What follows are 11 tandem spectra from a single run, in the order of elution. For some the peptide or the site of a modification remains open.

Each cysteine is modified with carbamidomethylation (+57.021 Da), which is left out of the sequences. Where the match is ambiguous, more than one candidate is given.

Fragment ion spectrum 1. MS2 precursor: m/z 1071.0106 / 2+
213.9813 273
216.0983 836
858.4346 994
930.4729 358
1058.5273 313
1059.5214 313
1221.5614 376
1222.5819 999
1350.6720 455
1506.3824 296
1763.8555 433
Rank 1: TNYPTSQKYEAPAVEETRG
Estimated probability: 60%
Other contenders: another sequence or form (prob. 40%)
Fragment assignments:
216.0983	b2
858.4346	y8
1058.5273	y10
1059.5214	y10 M+1
1221.5614	y11

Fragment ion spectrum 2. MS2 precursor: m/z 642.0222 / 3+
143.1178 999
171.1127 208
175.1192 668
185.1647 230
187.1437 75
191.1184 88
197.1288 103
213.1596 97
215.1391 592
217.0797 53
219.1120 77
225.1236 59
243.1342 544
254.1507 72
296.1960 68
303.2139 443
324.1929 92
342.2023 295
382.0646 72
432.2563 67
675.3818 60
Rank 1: ELVIVGIPGDREVDEKR
Estimated probability: 90%
Bond coverage: 5 of 16
Fragment assignments:
143.1178	GI-CO internal
171.1127	GI internal
175.1192	y1
185.1647	LV-CO internal
213.1596	LV internal
215.1391	a2
225.1236	b2-H2O
243.1342	b2
303.2139	y2
324.1929	b3-H2O
342.2023	b3
432.2563	y3

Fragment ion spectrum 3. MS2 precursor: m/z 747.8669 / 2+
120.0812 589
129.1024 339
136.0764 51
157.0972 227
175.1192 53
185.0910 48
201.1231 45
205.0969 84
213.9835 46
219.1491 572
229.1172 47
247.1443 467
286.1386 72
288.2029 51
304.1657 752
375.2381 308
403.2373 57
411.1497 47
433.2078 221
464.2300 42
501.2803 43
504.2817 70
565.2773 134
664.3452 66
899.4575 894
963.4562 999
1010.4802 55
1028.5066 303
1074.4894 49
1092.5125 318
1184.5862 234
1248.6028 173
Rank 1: VFGVEPSDVTAAM[+15.9949]R
Estimated probability: 99%
Bond coverage: 8 of 13
Fragment assignments:
120.0812	F immonium
129.1024	GV-CO internal
157.0972	GV internal
175.1192	y1
185.0910	PS internal
201.1231	VT internal
205.0969	FG internal
219.1491	a2
229.1172	VE internal
247.1443	b2
286.1386	GVE internal
304.1657	b3
375.2381	a4
403.2373	b4
433.2078	FGVE internal
464.2300	y4
501.2803	y5-CH4SO
565.2773	y5
664.3452	y6
899.4575	y9-CH4SO
963.4562	y9
1028.5066	y10-CH4SO
1074.4894	y10-H2O
1184.5862	y12-CH4SO

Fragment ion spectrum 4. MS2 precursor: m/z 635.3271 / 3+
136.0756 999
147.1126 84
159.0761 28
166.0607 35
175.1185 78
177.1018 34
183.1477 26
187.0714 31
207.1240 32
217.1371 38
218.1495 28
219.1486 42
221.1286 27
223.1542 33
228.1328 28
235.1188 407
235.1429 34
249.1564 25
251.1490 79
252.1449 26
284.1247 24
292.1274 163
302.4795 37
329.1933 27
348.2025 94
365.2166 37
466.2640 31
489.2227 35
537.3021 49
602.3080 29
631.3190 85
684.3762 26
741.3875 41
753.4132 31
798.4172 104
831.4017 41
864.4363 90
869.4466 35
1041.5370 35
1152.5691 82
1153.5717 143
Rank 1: AGYLPHLPADAGGFATFAK
Estimated probability: 99%
Bond coverage: 11 of 18
Fragment assignments:
136.0756	Y immonium
147.1126	y1
159.0761	AD-CO internal
187.0714	AD internal
207.1240	PH-CO internal
218.1495	y2
223.1542	HL-CO internal
235.1188	PH internal
251.1490	HL internal
284.1247	PAD internal
292.1274	b3
348.2025	LPH internal
365.2166	y3
466.2640	y4
537.3021	y5
631.3190	PHLPAD internal
684.3762	y6
741.3875	y7
798.4172	y8
869.4466	y9
1152.5691	y12
Likely also present: SMLDREVPIYVLCPGR/3 at m/z 635.66, with y1 175.1185, y3 329.1933, y4 489.2227, y5 602.3080, b7 831.4017, y7 864.4363, b9 1041.5370

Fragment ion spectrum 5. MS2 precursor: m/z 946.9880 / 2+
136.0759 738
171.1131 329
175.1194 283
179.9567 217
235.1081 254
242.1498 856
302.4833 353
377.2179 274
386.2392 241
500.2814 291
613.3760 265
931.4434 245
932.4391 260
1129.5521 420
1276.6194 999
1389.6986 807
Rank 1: GLAYVLFNEDGTLGGPAAK
Estimated probability: 90%
Bond coverage: 8 of 18
Fragment assignments:
136.0759	Y immonium
171.1131	b2
235.1081	AY internal
242.1498	b3
377.2179	y9-H2O++
386.2392	y4
500.2814	y6
613.3760	y7
1129.5521	y12
1276.6194	y13
1389.6986	y14

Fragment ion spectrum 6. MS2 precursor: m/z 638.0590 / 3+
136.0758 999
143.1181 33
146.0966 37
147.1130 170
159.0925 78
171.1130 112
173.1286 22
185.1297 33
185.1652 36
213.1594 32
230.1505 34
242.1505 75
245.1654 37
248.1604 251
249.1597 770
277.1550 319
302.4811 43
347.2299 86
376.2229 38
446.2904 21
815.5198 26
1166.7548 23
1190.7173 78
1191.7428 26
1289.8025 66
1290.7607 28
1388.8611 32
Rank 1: YLVAALDAGIRPLLVVTK
Estimated probability: 90%
Bond coverage: 6 of 17
Fragment assignments:
136.0758	Y immonium
143.1181	VA-CO internal
147.1130	y1
171.1130	VA internal
185.1297	AL internal
185.1652	LV-CO internal
213.1594	LV internal
230.1505	y2-H2O
242.1505	VAA internal
248.1604	y2
249.1597	a2
277.1550	b2
347.2299	y3
376.2229	b3
1166.7548	y11

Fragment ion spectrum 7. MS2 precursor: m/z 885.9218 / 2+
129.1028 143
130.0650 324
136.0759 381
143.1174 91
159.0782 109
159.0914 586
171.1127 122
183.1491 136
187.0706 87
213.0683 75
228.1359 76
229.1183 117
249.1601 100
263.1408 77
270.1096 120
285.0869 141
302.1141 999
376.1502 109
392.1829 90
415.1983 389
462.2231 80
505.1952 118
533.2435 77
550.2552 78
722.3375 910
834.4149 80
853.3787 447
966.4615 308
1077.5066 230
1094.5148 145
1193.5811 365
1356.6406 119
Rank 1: WDLYVQIMPYDEAK
Estimated probability: 99%
Bond coverage: 8 of 13
Fragment assignments:
129.1028	y1-H2O
136.0759	Y immonium
159.0914	W immonium
228.1359	VQ internal
229.1183	DL internal
263.1408	YV internal
302.1141	b2
376.1502	PYD internal
392.1829	DLY internal
415.1983	b3
462.2231	y4
505.1952	PYDE internal
722.3375	y6
853.3787	y7
966.4615	y8
1094.5148	y9
1193.5811	y10
1356.6406	y11

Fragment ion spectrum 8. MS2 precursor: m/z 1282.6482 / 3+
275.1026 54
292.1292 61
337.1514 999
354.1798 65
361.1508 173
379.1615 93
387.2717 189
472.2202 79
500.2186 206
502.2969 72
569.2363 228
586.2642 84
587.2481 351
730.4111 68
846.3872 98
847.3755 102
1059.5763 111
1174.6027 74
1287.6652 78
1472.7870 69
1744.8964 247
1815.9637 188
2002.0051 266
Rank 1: QPQYSPYPVEEQVVSIWAGTNGKLDTVEVEDVLR
Estimated probability: 90%
Bond coverage: 11 of 33
Fragment assignments:
292.1292	QY internal
337.1514	b3-NH3
354.1798	b3
361.1508	QYS-H2O internal
379.1615	QYS internal
387.2717	y3
500.2186	b4-NH3
502.2969	y4
586.2642	b5-H2O
587.2481	b5-NH3
730.4111	y6
846.3872	b7-H2O
847.3755	b7-NH3
1059.5763	y9
1174.6027	y10
1287.6652	y11
1472.7870	y13
1744.8964	y16
1815.9637	y17
2002.0051	y18

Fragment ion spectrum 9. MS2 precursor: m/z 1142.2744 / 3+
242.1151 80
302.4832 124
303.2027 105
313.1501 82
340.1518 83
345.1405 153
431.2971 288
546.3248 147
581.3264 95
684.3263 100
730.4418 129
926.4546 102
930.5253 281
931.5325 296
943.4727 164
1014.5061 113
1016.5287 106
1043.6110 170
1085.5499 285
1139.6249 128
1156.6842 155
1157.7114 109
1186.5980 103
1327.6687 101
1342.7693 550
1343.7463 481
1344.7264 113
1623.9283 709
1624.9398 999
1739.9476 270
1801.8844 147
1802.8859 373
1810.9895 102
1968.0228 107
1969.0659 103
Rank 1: EIDSKEQIAATASISAADPAIGELIAEAIDKVGK
Estimated probability: 45%
Other contenders: EVESKEQIAATASISAADPAIGELIAEAIDKVGK (prob. 45%)
Different peptides fit this precursor.
Fragment assignments (best match):
303.2027	y3
340.1518	b3-H2O
345.1405	SAAD internal
431.2971	y4
546.3248	y5
581.3264	PAIGEL internal
684.3263	b6-H2O
730.4418	y7
926.4546	b8-NH3
930.5253	y9
931.5325	y9 M+1
943.4727	b8
1014.5061	b9
1043.6110	y10
1085.5499	b10
1156.6842	y11
1186.5980	b11
1342.7693	y13
1623.9283	y16
1624.9398	y16 M+1
1801.8844	b18

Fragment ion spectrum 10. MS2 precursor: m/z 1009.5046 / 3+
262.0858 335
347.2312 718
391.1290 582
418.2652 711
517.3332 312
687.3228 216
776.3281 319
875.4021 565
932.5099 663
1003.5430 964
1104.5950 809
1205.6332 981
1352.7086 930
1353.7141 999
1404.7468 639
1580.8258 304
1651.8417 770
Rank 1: M[+15.9949]NETAAAAVAGTATVADIFTTAQDTAVASLK
Estimated probability: 90%
Bond coverage: 14 of 30
Fragment assignments:
262.0858	b2
347.2312	y3
391.1290	b3
418.2652	y4
517.3332	y5
776.3281	b8
875.4021	b9
932.5099	y9
1003.5430	y10
1104.5950	y11
1205.6332	y12
1352.7086	y13
1353.7141	y13 M+1
1580.8258	y15
1651.8417	y16

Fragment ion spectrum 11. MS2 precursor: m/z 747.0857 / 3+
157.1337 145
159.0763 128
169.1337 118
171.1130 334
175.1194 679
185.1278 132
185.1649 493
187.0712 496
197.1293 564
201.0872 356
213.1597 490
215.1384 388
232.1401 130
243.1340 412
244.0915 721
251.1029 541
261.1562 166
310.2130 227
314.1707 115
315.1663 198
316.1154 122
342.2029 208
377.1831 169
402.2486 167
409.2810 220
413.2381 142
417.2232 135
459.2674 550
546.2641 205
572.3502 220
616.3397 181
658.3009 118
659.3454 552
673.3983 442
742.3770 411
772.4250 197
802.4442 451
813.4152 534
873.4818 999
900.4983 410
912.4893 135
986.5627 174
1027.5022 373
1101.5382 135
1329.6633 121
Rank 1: VLEAIAVALSDSAVQIIEANGR
Estimated probability: 90%
Bond coverage: 10 of 21
Fragment assignments:
175.1194	y1
185.1649	a2
213.1597	b2
232.1401	y2
314.1707	LEA internal
342.2029	b3
413.2381	b4
417.2232	y4
546.2641	y5
659.3454	y6
772.4250	y7
813.4152	y16-NH3++
900.4983	y8
Likely also present: AGFTPGTDIALGLDVAATEFFK/3 at m/z 747.72, with b4 377.1831, y6 742.3770, y8 912.4893, b14 1329.6633

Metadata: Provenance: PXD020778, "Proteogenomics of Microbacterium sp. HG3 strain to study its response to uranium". organism=Microbacterium sp. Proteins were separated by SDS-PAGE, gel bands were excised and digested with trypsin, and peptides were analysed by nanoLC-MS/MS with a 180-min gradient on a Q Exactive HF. Experimental condition: strain: HG3. Digested with trypsin. The measurements were made on Q Exactive HF.